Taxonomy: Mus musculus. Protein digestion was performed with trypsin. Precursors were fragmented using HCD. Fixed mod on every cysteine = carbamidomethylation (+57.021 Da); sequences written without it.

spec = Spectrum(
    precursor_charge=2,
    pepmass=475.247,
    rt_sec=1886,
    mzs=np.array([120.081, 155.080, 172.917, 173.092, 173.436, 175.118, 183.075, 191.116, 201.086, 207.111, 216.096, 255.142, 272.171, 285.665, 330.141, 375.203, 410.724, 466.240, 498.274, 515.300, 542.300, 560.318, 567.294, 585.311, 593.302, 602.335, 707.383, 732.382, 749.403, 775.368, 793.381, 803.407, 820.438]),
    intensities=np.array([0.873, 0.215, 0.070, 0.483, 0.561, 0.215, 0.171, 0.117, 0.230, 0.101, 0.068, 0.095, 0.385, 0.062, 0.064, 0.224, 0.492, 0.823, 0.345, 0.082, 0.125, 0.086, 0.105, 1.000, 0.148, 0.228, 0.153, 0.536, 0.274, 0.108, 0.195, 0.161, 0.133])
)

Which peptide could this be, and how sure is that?
EAFSSRPR
P(correct): 99%
Could also be: none

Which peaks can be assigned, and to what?
y1 +R at 175.118 | y2 +P at 272.171 | y4 +SR at 515.300 | y5 +S at 602.335 | y6 +F at 749.403 | y6^2 at 375.203 | y7 +A at 820.438 | y7^2 at 410.724 | b2 +EA at 201.086 | b7 at 775.368 | y2-17 at 255.142 | y4-17 at 498.274 | y5-17 at 585.311 | y6-17 at 732.382 | y7-17 at 803.407 | b2-18 at 183.075 | b3-18 at 330.141 | a2 at 173.092 | precursor-18^2 at 466.240 | F immonium at 120.081

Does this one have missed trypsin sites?
No.

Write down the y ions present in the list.
y1, y2, y4, y5, y6 and y7.

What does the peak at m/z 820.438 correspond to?
That peak, m/z 820.438, is y7: the last 7 residues (AFSSRPR), charge 1+.